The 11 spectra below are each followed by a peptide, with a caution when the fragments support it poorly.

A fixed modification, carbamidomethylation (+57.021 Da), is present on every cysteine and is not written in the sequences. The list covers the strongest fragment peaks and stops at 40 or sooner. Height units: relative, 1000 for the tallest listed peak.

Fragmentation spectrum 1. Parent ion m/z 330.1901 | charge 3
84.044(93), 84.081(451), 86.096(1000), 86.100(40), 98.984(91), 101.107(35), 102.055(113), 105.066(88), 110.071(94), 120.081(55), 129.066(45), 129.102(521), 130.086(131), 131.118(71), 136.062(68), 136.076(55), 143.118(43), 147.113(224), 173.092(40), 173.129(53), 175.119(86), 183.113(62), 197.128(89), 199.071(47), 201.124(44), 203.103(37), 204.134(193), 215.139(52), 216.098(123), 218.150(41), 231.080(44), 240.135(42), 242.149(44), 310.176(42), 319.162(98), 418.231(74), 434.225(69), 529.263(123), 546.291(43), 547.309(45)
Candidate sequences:
  (ac)-QRLQVDGK as its M+3 isotope (prob. 0.99)
Elemental formula: C41H72N14O14; Calculated monoisotopic mass: 984.5352 Da; Intensity explained: 64%
Fragment ions:
147.113	y1
204.134	y2
319.162	y3
418.231	y4
546.291	y5
129.102	y1-H2O
130.086	y1-NH3
529.263	y5-NH3
242.149	int LQ
84.044	immonium Q-NH3
84.081	immonium K-NH3
86.096	immonium L/I
101.107	immonium K

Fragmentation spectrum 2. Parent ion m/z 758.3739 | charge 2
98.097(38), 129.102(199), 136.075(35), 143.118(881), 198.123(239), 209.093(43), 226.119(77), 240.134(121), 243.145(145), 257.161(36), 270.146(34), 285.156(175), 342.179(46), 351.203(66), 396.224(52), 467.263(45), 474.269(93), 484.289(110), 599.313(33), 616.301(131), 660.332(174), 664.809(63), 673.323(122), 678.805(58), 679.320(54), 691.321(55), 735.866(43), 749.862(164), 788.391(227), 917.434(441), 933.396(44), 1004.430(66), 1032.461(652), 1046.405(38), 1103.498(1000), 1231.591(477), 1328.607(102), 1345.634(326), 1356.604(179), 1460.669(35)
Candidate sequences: unassigned

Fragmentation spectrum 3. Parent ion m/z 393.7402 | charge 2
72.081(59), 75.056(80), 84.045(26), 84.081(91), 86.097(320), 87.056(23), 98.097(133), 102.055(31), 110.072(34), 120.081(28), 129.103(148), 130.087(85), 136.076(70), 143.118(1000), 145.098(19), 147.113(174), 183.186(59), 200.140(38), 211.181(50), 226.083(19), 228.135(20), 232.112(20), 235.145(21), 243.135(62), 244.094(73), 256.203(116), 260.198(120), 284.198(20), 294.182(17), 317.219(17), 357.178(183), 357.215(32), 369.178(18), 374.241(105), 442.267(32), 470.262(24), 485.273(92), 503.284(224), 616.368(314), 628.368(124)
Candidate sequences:
  (ac)-KAN(deam)GLLK (prob. 0.98)
Elemental formula: C35H63N9O11; Calculated monoisotopic mass: 785.4647 Da; Intensity explained: 61%
Fragment ions:
147.113	y1
260.198	y2
616.368	y6
357.178	b3
129.103	y1-H2O
130.087	y1-NH3
143.118	a1
244.094	int AN(deam)G
284.198	int GLL
84.081	immonium K-NH3
86.097	immonium L/I

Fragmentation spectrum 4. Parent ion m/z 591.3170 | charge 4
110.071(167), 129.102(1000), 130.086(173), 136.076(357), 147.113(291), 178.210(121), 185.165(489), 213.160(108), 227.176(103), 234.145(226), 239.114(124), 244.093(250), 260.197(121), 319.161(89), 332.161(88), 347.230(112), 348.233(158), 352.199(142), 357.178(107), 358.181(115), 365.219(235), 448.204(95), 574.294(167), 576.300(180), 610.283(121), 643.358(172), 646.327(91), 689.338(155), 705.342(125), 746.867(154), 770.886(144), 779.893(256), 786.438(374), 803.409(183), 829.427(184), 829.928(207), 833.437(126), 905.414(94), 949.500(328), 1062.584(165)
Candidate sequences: unidentified

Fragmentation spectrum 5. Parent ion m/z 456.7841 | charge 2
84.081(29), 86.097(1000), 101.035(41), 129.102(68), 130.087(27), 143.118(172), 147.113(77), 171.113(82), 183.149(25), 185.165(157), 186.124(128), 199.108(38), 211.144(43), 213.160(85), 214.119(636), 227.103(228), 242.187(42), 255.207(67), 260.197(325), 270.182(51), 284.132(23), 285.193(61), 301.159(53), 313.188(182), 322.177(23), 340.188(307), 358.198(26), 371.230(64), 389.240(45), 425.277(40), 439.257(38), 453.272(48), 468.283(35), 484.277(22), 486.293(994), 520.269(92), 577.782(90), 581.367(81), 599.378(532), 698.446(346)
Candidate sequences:
  (ac)-GLVLPELK as its M+2 isotope (prob. 0.90)
Elemental formula: C43H75N9O12; Calculated monoisotopic mass: 909.5535 Da; Intensity explained: 73%
Fragment ions:
147.113	y1
260.197	y2
389.240	y3
486.293	y4
599.378	y5
698.446	y6
425.277	b4
129.102	y1-H2O
130.087	y1-NH3
242.187	y2-H2O
371.230	y3-H2O
468.283	y4-H2O
581.367	y5-H2O
183.149	int LP-CO
185.165	int LV-CO
199.108	int PE-CO
211.144	int LP
213.160	int LV
227.103	int PE
322.177	int LPE-H2O
340.188	int LPE
439.257	int VLPE
453.272	int LPEL
84.081	immonium K-NH3
86.097	immonium L/I

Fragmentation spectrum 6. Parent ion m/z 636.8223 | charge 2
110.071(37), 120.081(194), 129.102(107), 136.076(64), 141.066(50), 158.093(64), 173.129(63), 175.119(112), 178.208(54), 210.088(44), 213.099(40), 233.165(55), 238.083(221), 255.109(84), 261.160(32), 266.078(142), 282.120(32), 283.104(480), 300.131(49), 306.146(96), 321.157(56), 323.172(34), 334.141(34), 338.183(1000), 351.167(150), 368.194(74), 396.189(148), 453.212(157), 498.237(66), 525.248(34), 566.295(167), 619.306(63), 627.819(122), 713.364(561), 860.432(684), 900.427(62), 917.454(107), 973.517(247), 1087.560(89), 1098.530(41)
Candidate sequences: unknown

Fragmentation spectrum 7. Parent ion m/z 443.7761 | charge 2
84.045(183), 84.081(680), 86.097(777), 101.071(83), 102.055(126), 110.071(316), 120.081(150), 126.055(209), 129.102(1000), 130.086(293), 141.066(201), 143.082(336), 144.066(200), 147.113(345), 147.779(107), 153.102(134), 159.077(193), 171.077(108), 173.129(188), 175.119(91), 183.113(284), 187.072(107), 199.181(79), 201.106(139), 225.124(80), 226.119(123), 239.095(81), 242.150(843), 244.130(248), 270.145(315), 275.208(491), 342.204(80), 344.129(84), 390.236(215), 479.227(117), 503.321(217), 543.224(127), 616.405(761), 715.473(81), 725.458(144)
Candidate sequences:
  (ac)-VQIIN(deam)KK as its M+1 isotope (prob. 0.99)
Elemental formula: C40H72N10O12; Calculated monoisotopic mass: 884.5331 Da; Intensity explained: 63%
Fragment ions:
147.113	y1
275.208	y2
390.236	y3
503.321	y4
616.405	y5
270.145	b2
129.102	y1-H2O
130.086	y1-NH3
242.150	a2
244.130	int N(deam)K
342.204	int IIN(deam)
84.045	immonium Q-NH3
84.081	immonium K-NH3
86.097	immonium L/I
101.071	immonium Q

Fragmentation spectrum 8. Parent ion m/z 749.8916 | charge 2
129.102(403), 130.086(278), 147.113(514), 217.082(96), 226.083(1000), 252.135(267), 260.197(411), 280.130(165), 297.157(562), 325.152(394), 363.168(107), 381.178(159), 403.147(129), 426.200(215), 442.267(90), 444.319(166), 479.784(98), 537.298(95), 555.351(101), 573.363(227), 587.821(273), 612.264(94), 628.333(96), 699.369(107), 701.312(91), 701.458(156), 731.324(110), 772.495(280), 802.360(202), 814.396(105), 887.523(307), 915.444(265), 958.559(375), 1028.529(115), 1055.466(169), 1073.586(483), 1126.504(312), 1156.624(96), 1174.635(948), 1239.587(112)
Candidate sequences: no peptide assigned

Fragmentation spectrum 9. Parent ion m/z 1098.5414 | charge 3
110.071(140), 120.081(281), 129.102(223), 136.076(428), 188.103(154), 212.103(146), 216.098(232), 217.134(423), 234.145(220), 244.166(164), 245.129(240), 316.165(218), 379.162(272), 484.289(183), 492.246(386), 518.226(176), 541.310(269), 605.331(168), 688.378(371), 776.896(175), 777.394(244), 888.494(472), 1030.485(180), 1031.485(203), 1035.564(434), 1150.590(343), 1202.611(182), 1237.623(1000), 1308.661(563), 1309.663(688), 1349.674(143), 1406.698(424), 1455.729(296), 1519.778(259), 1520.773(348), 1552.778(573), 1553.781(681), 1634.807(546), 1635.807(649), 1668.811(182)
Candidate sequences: not identified

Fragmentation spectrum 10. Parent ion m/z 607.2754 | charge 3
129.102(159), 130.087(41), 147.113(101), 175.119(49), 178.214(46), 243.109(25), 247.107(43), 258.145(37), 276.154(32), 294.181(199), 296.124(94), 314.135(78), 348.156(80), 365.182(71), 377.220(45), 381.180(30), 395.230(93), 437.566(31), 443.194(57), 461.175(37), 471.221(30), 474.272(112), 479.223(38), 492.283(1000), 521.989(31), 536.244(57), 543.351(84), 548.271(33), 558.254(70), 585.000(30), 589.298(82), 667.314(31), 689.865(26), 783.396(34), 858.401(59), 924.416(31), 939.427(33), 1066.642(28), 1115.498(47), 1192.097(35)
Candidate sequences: no reliable match

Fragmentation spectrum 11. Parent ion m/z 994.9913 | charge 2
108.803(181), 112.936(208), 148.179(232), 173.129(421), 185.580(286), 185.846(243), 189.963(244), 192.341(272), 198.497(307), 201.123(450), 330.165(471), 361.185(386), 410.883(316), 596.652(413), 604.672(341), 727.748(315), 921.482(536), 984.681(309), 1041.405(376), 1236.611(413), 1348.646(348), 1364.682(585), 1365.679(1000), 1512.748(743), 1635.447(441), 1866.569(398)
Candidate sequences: unassigned

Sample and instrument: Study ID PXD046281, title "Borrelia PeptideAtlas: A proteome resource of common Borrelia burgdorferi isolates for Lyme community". Sample origin: Borreliella burgdorferi. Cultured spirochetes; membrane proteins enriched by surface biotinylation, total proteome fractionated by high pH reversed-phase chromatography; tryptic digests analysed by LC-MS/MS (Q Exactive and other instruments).